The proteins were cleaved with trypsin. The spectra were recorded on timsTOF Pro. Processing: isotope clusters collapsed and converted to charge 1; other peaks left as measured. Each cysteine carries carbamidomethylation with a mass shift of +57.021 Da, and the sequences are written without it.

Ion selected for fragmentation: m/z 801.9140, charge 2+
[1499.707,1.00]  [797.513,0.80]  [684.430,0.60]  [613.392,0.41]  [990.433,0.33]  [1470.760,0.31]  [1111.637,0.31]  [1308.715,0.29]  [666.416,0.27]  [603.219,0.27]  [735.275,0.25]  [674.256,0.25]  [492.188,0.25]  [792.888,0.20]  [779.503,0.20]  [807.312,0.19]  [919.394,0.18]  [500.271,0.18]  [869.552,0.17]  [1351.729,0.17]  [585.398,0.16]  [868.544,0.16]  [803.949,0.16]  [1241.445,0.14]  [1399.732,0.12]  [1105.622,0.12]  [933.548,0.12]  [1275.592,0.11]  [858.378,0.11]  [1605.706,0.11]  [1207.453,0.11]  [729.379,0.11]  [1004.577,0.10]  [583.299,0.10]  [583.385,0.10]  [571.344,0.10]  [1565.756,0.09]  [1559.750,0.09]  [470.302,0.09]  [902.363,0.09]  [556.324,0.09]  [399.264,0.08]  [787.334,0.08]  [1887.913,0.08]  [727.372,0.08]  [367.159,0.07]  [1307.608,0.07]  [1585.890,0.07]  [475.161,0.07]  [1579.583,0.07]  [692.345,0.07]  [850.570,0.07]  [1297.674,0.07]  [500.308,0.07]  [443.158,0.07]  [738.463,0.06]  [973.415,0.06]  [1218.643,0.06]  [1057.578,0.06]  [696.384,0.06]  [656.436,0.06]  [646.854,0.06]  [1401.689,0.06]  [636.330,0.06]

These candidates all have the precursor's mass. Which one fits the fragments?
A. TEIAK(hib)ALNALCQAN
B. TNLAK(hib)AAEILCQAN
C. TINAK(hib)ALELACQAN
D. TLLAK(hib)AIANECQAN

D, that is, TLLAK(hib)AIANECQAN. In terms of matched b and y ions, the counts are 6 for A, 6 for B, 6 for C and 15 for D.

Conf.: fairly confident
Ion assignments:
b7 797.513
b6 684.430
b5 613.392
y9 990.433
b13 1470.760
b10 1111.637
b6-H2O 666.416
y5-H2O 603.219
y6 735.275
y4 492.188
b7-H2O 779.503
y8 919.394
b8 13C 869.552
a5 585.398
b8 868.544
b12 1399.732
y11 1275.592
y8-NH3 902.363
b10^2 556.324
b4 399.264
b13-NH3^2 727.372
y4-NH3 475.161
y9-NH3 973.415
a6 656.436
b11^2 636.330